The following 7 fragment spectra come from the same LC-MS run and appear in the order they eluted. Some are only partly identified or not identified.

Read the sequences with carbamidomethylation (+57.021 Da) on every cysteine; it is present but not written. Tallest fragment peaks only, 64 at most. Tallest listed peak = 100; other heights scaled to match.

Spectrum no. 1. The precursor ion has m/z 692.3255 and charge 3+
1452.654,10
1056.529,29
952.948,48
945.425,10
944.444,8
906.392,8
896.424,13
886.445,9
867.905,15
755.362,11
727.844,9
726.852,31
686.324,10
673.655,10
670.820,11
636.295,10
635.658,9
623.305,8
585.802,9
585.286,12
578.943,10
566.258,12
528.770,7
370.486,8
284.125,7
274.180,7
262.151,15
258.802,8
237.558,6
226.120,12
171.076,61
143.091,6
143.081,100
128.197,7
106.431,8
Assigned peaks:
a2	143.081
b2	171.076
internal PQ	226.120
b3	284.125
y9++	528.770
b6	566.258
y10++	585.286
precursor-H2O+++	686.324
y13++	726.852
y14++	755.362
y16++	867.905
y7	886.445
y17++	896.424
b10	906.392
y18-NH3++	944.444
y18++	952.948
y9	1056.529
Candidate peptides:
1) GP[+15.9949]P[+15.9949]GPQGP[+15.9949]P[+15.9949]GP[+15.9949]P[+15.9949]GPSFRHDK - toss-up

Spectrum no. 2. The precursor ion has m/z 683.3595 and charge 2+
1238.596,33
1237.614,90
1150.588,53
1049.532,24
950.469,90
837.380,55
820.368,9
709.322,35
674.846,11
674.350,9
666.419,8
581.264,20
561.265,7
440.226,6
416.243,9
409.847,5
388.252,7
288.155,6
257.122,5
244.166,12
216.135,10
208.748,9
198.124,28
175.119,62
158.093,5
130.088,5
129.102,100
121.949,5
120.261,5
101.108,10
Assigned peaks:
a1	101.108
y1-NH3	158.093
y1	175.119
b2-H2O	198.124
b2	216.135
internal QQ	257.122
internal STV	288.155
a4	388.252
b4	416.243
y4	581.264
precursor-H2O++	674.350
precursor-NH3++	674.846
y5	709.322
y6-NH3	820.368
y6	837.380
y7	950.469
y8	1049.532
y9	1150.588
y10	1237.614
Candidate peptides:
1) KSTVLQQQYN[+0.9840]R - very likely

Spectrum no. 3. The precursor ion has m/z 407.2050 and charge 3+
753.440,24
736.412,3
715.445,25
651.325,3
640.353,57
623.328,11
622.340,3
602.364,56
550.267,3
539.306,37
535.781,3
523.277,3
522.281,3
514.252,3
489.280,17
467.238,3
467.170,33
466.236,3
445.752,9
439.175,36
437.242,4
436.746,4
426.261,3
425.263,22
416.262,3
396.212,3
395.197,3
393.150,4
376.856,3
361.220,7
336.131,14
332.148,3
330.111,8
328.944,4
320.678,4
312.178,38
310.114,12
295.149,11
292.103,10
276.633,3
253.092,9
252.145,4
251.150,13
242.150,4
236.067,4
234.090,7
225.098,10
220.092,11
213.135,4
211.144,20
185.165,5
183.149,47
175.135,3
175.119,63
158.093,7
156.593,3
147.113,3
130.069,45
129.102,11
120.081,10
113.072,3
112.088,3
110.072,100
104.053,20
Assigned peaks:
imm(M)	104.053
imm(H)	110.072
imm(R-NH3)	112.088
a1	130.069
y2++	156.593
y1-NH3	158.093
y1	175.119
y3++	213.135
internal DH-CO	225.098
b4++	234.090
internal HL	251.150
internal DH	253.092
y2-NH3	295.149
internal GDH	310.114
y2	312.178
y5++	320.678
b3	330.111
b6-H2O++	332.148
y3	425.263
y7-H2O++	436.746
y7-NH3++	437.242
a4	439.175
y7++	445.752
b4	467.170
y4-NH3	522.281
y4	539.306
y5-H2O	622.340
y5-NH3	623.328
y5	640.353
y6-NH3	736.412
y6	753.440
Candidate peptides:
1) [+26.0157]-MGDHLTNLHR - very likely

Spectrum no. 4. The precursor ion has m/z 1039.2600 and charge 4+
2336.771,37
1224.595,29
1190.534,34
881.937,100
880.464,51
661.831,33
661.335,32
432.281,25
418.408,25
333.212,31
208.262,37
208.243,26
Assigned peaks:
y3	333.212
y4	432.281
y12++	661.335
y12++ iso1	661.831
y8	880.464
y11	1224.595
Candidate peptides:
1) GDFNKTGLVEPVNVVDNGDGTHTVTYTPSQEGPYMVSVK with an M+2 precursor - long shot
2) GDFNKTGLVEPVNVVDN[+0.9840]GDGTHTVTYTPSQEGPYMVSVK with an M+1 precursor - long shot

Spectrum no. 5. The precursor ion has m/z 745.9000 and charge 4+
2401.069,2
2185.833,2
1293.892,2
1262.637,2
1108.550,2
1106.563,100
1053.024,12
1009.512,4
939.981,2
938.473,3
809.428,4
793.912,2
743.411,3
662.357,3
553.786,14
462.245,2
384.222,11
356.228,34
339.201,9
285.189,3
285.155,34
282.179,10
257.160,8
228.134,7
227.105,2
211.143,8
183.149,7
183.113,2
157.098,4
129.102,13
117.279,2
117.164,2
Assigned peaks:
y1-H2O	129.102
internal AGK	257.160
b10++	553.786
b16-H2O++	809.428
b10	1106.563
Candidate peptides:
1) KNMLFSGTNIAAGKAMGVVVATGVNTEIGK with an M+2 precursor - long shot
2) KNMLFSGTNIAAGKAMGVVVATGVN[+0.9840]TEIGK with an M+1 precursor - long shot

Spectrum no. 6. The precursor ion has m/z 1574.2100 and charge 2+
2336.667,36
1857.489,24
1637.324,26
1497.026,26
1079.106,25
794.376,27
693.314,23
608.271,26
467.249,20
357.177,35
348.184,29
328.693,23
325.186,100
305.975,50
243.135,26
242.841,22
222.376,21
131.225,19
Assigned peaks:
b2	243.135
internal PVQ	325.186
y3	348.184
internal LEN	357.177
b4-H2O	467.249
y5	608.271
y7	794.376
Candidate peptides:
1) ELLENPVQPINDM[+15.9949]SYFGCLDSVMENSK with an M+2 precursor - long shot
2) ELLEN[+0.9840]PVQPINDM[+15.9949]SYFGCLDSVMENSK with an M+1 precursor - long shot
3) ELLENPVQPIN[+0.9840]DM[+15.9949]SYFGCLDSVMENSK with an M+1 precursor - long shot
4) ELLENP[+15.9949]VQPINDMSYFGCLDSVMENSK with an M+2 precursor - long shot

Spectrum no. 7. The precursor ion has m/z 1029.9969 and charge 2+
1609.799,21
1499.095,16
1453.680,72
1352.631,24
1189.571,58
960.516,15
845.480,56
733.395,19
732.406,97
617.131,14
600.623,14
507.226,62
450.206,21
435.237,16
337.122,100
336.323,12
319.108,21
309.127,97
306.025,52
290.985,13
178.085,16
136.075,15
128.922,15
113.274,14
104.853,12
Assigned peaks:
imm(Y)	136.075
a2	309.127
b2-H2O	319.108
b2	337.122
y3	435.237
b3	450.206
b4	507.226
y6	732.406
y7	845.480
y8	960.516
y11	1189.571
y12	1352.631
y13	1453.680
y15	1609.799
Candidate peptides:
1) [+26.0157]-YM[+15.9949]IGVTYGGDDIPLSPYR - very likely

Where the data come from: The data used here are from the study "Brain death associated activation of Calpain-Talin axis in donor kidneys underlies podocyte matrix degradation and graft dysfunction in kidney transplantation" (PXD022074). Source species: Homo sapiens. The sample: run type: fraction series; material: kidney cortex biopsy, pooled; fraction: gel slice 04. The digest was prepared with trypsin. Spectra from Q Exactive HF.